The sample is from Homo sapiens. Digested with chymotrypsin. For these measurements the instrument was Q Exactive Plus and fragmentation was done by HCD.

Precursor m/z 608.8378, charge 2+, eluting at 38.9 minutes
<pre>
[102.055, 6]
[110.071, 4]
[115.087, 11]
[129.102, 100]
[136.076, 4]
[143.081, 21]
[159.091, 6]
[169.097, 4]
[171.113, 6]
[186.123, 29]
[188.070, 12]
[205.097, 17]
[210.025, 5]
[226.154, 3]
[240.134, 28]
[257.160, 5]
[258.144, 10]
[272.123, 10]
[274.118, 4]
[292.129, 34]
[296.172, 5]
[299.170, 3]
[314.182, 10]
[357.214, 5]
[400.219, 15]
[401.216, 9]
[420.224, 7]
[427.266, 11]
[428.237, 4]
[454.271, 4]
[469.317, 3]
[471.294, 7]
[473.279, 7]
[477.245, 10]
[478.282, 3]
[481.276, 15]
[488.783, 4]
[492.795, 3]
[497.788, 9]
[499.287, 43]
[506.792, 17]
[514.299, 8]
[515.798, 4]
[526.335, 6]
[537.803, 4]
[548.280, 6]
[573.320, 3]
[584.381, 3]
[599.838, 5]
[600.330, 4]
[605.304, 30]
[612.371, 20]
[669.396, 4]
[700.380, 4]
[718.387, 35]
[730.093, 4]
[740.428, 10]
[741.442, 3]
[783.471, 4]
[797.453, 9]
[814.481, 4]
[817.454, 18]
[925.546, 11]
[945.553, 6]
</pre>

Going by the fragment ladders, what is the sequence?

Neutral mass 1215.661 Da (precursor m/z 608.8378, 2+).

y ladder, starting at 19.018 for water plus a proton, read from the C-terminus:
y1 205.097: +186.079 = W
y2 292.129: +87.032 = S
y3 420.224: +128.095 = K
y4 477.245: +57.021 = G
y5 548.280: +71.035 = A
y6 605.304: +57.024 = G
y7 718.387: +113.083 = L/I
y8 817.454: +99.067 = V
y9 945.553: +128.099 = K
Subtract the last y ion from the whole peptide (MH+): 271.12 = perhaps D + R (order unknown)

b series, read from the N-terminus, starting from a proton (1.007):
b2 143.081: +142.074 = tentatively A + A
b3 272.123: +129.042 = E
b4 400.219: +128.096 = K
b5 499.287: +99.068 = V
b6 612.371: +113.084 = L/I
b7 669.396: +57.025 = G
b8 740.428: +71.032 = A
b9 797.453: +57.025 = G
b10 925.546: +128.093 = K
Last b ion to whole peptide (MH+, less water): 273.11 = perhaps C(+57.02) + L/I, or S + W (order unknown)

That gives [gap 142.074]EKVLGAGKSW; these steps do not settle the rest. Leu and Ile weigh the same, so both are written L.

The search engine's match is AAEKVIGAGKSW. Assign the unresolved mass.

- AA: calculated 142.074, observed 142.074
Whole peptide: calculated 1215.661 Da, measured 1215.661.

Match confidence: almost certain
Peak identities: 499.287 [b5], 718.387 [y7], 292.129 [y2], 605.304 [y6], 186.123 [internal GK], 240.134 [internal EK-H2O], 143.081 [b2], 612.371 [b6], 817.454 [y8], 506.792 [b11(2+)], 205.097 [y1], 400.219 [b4], 481.276 [b5-H2O], 115.087 [a2], 925.546 [b10], 272.123 [b3], 314.182 [internal GAGK], 477.245 [y4], 740.428 [b8], 258.144 [internal EK], 797.453 [b9], 497.788 [b11-H2O(2+)], 420.224 [y3], 473.279 [y9(2+)], 471.294 [a5], 945.553 [y9], 171.113 [internal IG], 548.280 [y5], 159.091 [imm. W], 102.055 [imm. E], 357.214 [internal EKV], 257.160 [internal AGK], 599.838 [precursor-H2O(2+)], 600.330 [precursor-NH3(2+)], 454.271 [b10-H2O(2+)], 274.118 [y2-H2O], 669.396 [b7], 537.803 [y10(2+)], 700.380 [y7-H2O], 573.320 [y11(2+)], 299.170 [internal IGAG], 584.381 [a6]